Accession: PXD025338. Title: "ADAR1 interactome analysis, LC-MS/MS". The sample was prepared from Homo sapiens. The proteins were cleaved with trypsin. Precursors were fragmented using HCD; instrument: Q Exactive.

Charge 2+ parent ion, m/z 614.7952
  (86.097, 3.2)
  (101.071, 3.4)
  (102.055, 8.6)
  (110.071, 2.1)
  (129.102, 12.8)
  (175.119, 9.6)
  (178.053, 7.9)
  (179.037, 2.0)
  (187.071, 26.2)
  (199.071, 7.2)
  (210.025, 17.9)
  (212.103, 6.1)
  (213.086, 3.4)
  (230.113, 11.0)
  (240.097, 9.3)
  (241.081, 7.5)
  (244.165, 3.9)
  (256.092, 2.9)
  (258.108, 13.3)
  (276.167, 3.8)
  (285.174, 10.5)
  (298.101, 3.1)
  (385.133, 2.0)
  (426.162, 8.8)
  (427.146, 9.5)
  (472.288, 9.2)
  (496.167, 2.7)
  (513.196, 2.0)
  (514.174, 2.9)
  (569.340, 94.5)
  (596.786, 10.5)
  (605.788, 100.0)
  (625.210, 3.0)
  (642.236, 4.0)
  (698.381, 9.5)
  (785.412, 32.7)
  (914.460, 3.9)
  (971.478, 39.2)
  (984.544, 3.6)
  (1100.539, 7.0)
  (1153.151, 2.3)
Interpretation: QEGESEPPVTR 0.99
Mods: none | Matched intensity: 81% | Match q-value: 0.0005 | Taxon: Homo sapiens | Residues the ladder does not order: Q1-E2, P8-V9
Peak annotations:
  (86.097, 3.2) unknown
  (101.071, 3.4) a1
  (102.055, 8.6) imm. E
  (110.071, 2.1) unknown
  (129.102, 12.8) unknown
  (175.119, 9.6) y1
  (178.053, 7.9) unknown
  (179.037, 2.0) unknown
  (187.071, 26.2) internal EG
  (199.071, 7.2) unknown
  (210.025, 17.9) unknown
  (212.103, 6.1) unknown
  (213.086, 3.4) unknown
  (230.113, 11.0) a2
  (240.097, 9.3) b2-H2O
  (241.081, 7.5) b2-NH3
  (244.165, 3.9) unknown
  (256.092, 2.9) unknown
  (258.108, 13.3) b2
  (276.167, 3.8) y2
  (285.174, 10.5) y5 2+
  (298.101, 3.1) b3-NH3
  (385.133, 2.0) unknown
  (426.162, 8.8) b4-H2O
  (427.146, 9.5) b4-NH3
  (472.288, 9.2) y4
  (496.167, 2.7) unknown
  (513.196, 2.0) b5-H2O
  (514.174, 2.9) b5-NH3
  (569.340, 94.5) y5
  (596.786, 10.5) unknown
  (605.788, 100.0) precursor-H2O 2+
  (625.210, 3.0) unknown
  (642.236, 4.0) b6-H2O
  (698.381, 9.5) y6
  (785.412, 32.7) y7
  (914.460, 3.9) y8
  (971.478, 39.2) y9
  (984.544, 3.6) unknown
  (1100.539, 7.0) unknown
  (1153.151, 2.3) unknown